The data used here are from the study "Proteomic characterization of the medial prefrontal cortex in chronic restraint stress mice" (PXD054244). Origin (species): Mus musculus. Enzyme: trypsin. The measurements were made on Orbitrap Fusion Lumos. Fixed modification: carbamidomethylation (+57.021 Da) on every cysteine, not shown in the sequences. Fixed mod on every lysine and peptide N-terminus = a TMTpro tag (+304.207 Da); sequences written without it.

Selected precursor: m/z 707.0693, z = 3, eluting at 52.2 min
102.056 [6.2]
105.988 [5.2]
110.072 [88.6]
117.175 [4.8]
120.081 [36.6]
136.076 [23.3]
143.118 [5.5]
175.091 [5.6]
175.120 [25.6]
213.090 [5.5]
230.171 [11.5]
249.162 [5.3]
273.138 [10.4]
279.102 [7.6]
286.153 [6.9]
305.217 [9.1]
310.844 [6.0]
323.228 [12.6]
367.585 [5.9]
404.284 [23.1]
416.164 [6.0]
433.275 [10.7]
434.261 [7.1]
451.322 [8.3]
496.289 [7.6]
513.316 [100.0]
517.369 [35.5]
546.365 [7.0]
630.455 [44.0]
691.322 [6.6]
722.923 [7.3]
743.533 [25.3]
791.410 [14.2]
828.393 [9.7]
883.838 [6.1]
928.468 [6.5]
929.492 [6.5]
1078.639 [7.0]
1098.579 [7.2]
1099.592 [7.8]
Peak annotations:
mz,ion
175.120,y1
513.316,y4
791.410,y6
928.468,y7
1098.579,y9
404.284,b1
517.369,b2
630.455,b3
743.533,b4
1078.639,b7
286.153,y2-NH3
496.289,y4-NH3
213.090,internal DP
110.072,H immonium
136.076,Y immonium
305.217,tag ion
1099.592,y9 isotope
Top candidate: VLLIYDGIHYDPLQR
Est. probability: 0.99
Could also be: -
Modified residues: only the fixed ones | Chemical formula: C93[13C]7H156N22[15N]2O26 | Calculated mass: 2118.1798 Da | Taxon: Mus musculus | Measured neutral mass: 2118.186 Da